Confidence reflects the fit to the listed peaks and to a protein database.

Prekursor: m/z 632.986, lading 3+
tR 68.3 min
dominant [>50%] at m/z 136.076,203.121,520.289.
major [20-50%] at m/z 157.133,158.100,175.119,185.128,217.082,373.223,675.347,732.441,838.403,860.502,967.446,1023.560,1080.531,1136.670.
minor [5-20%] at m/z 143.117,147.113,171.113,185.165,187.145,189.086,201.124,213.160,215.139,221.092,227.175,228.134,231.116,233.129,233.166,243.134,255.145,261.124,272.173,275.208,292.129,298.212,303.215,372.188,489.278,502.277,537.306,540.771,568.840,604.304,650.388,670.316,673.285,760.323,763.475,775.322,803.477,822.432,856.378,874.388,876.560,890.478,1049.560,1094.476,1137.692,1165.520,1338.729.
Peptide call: GN[Deamidated]GGISSNSVYGAVLFTPR - more likely than not, 80%; alternatively GNGGISSN[Deamidated]SVYGAVLFTPR - less likely, 10%
The fragments leave the site open.
Measured neutral mass: 1895.936 Da
Fragment matches, assuming the first:
| m/z | ion |
|---|---|
| 136.076 | imm. Y |
| 175.119 | y_1 |
| 228.134 | int(GGI) |
| 255.145 | y_2-NH3 |
| 272.173 | y_2 |
| 292.129 | int(YGA) |
| 373.223 | y_3 |
| 502.277 | y_4-H2O |
| 520.289 | y_4 |
| 732.441 | y_6 |
| 775.322 | b_9 |
| 803.477 | y_7 |
| 856.378 | b_10-H2O |
| 860.502 | y_8 |
| 874.388 | b_10 |
| 1023.560 | y_9 |
| 1094.476 | b_12 |
| 1165.520 | b_13 |

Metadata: The biological material was derived from Maribacter sp. MAR_2009_72. Conditions of this sample: strain: MAR_2009_72 (DSM 29384); material: cells; medium: HaHa_100V with 0.3 g/L casamino acids; treatment: galactose; dose: 2 g/L; time: harvest at OD600 0.25. Proteins were subjected to digestion with trypsin. Instrument used: Q Exactive HF. Fragmentation used: HCD.